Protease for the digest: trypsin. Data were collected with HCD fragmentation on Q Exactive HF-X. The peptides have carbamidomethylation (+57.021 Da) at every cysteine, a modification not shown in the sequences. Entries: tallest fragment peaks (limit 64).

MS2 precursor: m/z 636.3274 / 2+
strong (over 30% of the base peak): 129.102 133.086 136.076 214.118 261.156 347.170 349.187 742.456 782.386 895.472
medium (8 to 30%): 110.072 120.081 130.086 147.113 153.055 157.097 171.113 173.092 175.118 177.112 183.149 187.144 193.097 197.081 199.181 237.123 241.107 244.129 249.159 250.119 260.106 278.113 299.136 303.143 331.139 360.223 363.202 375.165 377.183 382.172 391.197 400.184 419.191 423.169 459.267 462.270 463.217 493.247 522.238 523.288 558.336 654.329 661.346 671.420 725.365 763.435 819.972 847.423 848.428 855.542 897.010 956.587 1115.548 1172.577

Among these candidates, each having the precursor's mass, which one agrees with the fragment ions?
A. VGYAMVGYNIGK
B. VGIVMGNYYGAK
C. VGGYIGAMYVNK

Final answer: C, VGGYIGAMYVNK. Ion types: b and y; matched: 6 for A, 4 for B and 13 for C.

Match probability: 99%
What each peak is: 129.102 = a2+ | 130.086 = y1-NH3+ | 136.076 = immonium Y | 147.113 = y1+ | 157.097 = b2+ | 214.118 = b3+ | 244.129 = y2-NH3+ | 260.106 = int. GAM | 261.156 = y2+ | 278.113 = int. GGY | 349.187 = a4+ | 360.223 = y3+ | 377.183 = b4+ | 391.197 = int. GGYI | 423.169 = int. GAMY | 523.288 = y4+ | 654.329 = y5+ | 725.365 = y6+ | 782.386 = y7+ | 895.472 = y8+ | 1115.548 = y10+ | 1172.577 = y11+
Probable co-eluting peptide: TGGTTIALVGQVR [z=2] - 175.118 = y1+ | 459.267 = y4+ | 558.336 = y5+ | 671.420 = y6+ | 742.456 = y7+ | 855.542 = y8+ | 956.587 = y9+